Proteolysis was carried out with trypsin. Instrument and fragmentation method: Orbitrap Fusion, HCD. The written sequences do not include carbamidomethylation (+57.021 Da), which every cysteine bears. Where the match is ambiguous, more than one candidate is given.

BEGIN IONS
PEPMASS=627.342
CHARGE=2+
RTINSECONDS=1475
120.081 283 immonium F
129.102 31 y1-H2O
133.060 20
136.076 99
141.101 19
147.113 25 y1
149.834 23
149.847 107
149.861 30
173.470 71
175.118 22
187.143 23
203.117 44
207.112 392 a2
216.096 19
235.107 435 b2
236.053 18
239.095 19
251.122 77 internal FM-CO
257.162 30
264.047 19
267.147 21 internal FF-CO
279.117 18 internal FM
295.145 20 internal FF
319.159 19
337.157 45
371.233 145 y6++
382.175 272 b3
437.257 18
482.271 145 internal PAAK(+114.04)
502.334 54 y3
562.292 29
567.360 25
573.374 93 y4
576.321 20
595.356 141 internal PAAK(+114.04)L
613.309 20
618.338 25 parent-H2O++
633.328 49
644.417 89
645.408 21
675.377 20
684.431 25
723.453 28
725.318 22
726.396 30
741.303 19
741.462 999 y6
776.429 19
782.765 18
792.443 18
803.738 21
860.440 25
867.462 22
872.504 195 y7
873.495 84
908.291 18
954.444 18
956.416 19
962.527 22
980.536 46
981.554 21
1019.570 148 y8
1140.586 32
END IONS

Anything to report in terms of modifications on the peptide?
Yes, it bears a diglycine remnant of ubiquitin on K8.

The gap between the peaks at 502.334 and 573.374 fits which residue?
Here the gap is 71.040, a match for alanine (A) with its residue mass of 71.037.

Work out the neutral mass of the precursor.
1252.669 Da, from (m/z − 1.00728) × 2.

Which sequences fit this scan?
SFFMPAAK(+114.04)LK (confidence 90%)

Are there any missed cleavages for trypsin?
Zero.

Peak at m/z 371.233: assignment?
m/z 371.233 = y6++; the last 6 residues (PAAKLK), charge 2+.

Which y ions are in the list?
y1, y3, y4, y6, y7 and y8.